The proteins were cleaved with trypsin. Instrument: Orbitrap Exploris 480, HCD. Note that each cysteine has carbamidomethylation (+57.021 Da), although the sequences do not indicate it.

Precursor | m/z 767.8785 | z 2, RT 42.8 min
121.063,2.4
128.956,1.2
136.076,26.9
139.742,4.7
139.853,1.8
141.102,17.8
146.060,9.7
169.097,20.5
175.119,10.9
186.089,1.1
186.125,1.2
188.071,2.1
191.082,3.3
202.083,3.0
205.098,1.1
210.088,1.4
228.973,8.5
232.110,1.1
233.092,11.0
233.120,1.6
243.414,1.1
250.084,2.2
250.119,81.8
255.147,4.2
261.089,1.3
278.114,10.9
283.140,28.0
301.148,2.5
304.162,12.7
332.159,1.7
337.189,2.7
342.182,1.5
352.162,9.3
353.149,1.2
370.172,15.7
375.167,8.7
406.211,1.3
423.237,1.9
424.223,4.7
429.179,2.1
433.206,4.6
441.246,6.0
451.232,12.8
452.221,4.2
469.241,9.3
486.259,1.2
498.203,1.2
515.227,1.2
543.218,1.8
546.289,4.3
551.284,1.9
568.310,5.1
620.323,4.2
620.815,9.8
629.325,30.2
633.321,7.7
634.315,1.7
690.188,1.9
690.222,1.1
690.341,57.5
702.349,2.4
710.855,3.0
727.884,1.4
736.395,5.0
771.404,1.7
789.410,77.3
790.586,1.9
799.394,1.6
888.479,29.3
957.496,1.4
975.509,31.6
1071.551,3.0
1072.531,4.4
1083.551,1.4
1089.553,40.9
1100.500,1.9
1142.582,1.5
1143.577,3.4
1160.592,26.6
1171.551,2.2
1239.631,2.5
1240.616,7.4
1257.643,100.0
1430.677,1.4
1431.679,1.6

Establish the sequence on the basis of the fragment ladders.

Precursor at m/z 767.8785 and 2+, hence neutral mass 1533.742 Da.

From the C-terminus, the y series, with water plus one proton (19.018) as its origin:
y1 175.119: +156.101 = R
y2 304.162: +129.043 = E
y3 433.206: +129.044 = E
y4 546.289: +113.083 = L/I
y5 633.321: +87.032 = S
y6 690.341: +57.020 = G
y7 789.410: +99.069 = V
y8 888.479: +99.069 = V
y9 975.509: +87.030 = S
y10 1089.553: +114.044 = N
y11 1160.592: +71.039 = A
y12 1257.643: +97.051 = P
Step from the last y ion to MH+: 277.11 = a gap consistent with N + Y

Starting from a proton (1.007), the b series reads from the N-terminus:
b2 278.114: +277.107 = a gap consistent with N + Y
b3 375.167: +97.053 = P

That gives <gap 277.107>PANSVVGSLEER; these steps do not settle the rest. I and L are not distinguished.

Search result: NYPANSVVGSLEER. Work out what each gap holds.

The gap of 277.107 is NY, calculated 277.106.
The whole peptide comes to 1533.742 Da, against 1533.742 measured.

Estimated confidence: near certain
Identified fragments: 1257.643 [y12] | 250.119 [a2] | 789.410 [y7] | 690.341 [y6] | 1089.553 [y10] | 975.509 [y9] | 629.325 [y12^2+] | 888.479 [y8] | 283.140 [internal PAN] | 136.076 [imm. Y] | 1160.592 [y11] | 169.097 [internal PA] | 141.102 [internal PA-28] | 370.172 [internal PANS] | 304.162 [y2] | 175.119 [y1] | 278.114 [b2] | 620.815 [y12-17^2+] | 469.241 [internal PANSV] | 375.167 [b3] | 633.321 [y5] | 1240.616 [y12-17] | 568.310 [internal PANSVV] | 433.206 [y3] | 1072.531 [y10-17] | 546.289 [y4] | 620.323 [y12-18^2+] | 710.855 [y13^2+] | 1071.551 [y10-18] | 202.083 [internal NS] | 301.148 [internal NSV] | 1239.631 [y12-18] | 702.349 [y13-17^2+] | 429.179 [b4-17] | 543.218 [b5-17] | 332.159 [internal YPA] | 771.404 [y7-18] | 1142.582 [y11-18] | 957.496 [y9-18] | 261.089 [b2-17] | 186.089 [internal AN]